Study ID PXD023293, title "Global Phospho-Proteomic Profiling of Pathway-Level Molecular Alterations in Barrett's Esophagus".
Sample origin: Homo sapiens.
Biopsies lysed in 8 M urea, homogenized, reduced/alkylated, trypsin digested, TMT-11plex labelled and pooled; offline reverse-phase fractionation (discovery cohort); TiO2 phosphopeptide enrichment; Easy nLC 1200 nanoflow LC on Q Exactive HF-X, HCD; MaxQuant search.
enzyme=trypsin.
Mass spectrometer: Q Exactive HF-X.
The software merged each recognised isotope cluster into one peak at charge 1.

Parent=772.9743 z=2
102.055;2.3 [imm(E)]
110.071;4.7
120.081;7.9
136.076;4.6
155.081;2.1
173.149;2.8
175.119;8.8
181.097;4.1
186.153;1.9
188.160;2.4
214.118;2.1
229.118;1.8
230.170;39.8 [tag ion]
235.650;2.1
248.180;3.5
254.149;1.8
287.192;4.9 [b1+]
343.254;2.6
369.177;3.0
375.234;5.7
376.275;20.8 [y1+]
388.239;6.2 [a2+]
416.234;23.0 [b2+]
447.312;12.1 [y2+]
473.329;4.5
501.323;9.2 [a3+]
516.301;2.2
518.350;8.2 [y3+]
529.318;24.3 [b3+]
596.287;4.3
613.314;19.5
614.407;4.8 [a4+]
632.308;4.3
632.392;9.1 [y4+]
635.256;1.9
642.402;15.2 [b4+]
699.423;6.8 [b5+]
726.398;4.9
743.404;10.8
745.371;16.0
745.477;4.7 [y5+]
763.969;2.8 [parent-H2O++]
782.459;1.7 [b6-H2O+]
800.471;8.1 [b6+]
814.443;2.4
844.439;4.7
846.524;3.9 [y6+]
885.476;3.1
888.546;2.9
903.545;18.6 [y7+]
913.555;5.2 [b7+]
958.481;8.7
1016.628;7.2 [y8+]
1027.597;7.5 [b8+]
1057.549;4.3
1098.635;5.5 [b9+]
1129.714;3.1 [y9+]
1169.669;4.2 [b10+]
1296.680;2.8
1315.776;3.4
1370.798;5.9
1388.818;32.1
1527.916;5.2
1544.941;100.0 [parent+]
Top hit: [TMT6plex]-GELIGTLNAAK[TMT6plex], probability 99%
Modifications: a TMT 6/10/11-plex tag on the N-terminus and a TMT 6/10/11-plex tag on K11 | Calculated mass: 1543.9339 Da | Explained intensity: 64% | Backbone bonds with an ion: 10 of 10 | Specificity: one end was not made by the enzyme | Order taken from the database: none